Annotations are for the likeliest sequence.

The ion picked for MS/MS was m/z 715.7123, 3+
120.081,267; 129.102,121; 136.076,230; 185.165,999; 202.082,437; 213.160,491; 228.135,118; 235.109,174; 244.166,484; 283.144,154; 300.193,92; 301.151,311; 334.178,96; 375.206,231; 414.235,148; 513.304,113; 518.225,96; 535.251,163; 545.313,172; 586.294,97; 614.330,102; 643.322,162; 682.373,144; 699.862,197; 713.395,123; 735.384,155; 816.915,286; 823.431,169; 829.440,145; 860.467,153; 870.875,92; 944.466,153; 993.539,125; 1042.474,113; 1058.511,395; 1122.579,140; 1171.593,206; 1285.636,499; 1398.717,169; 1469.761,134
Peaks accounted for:
244.166	y2 +PK
375.206	y3 +M
545.313	y5 +GI
682.373	y6 +H
829.440	y7 +F
944.466	y8 +D
1058.511	y9 +N
1171.593	y10 +L
1285.636	y11 +N
643.322	y11++
1398.717	y12 +I
699.862	y12++
1469.761	y13 +A
735.384	y13++
816.915	y14++ +Y
213.160	b2 +VL
300.193	b3 +S
414.235	b4 +N
513.304	b5 +V
129.102	y1-H2O
185.165	a2
202.082	SN internal
228.135	IN internal
235.109	YA internal
301.151	SNV internal
334.178	VYA internal
120.081	imm F
136.076	imm Y
Peptide matches:
1. VLSNVYAINLNDFHGIMPK (prob. 99%)
Chemical formula: C98H153N25O27S; Matched intensity: 82%; Protein match: Na(+)-translocating NADH-quinone reductase subunit A (nqrA, F0RB65); Species: Cellulophaga lytica; Specificity: one end was not made by the enzyme

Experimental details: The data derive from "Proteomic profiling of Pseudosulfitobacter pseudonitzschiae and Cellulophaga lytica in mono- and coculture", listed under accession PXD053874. Species listed for the study: Cellulophaga lytica and Pseudosulfitobacter pseudonitzschiae. Sample details: material: cells from agar colonies; medium: RMAR agar (1.2% agar). Proteolysis was carried out with trypsin. The fragmentation method was HCD, and the measurements were made on Orbitrap Exploris 480.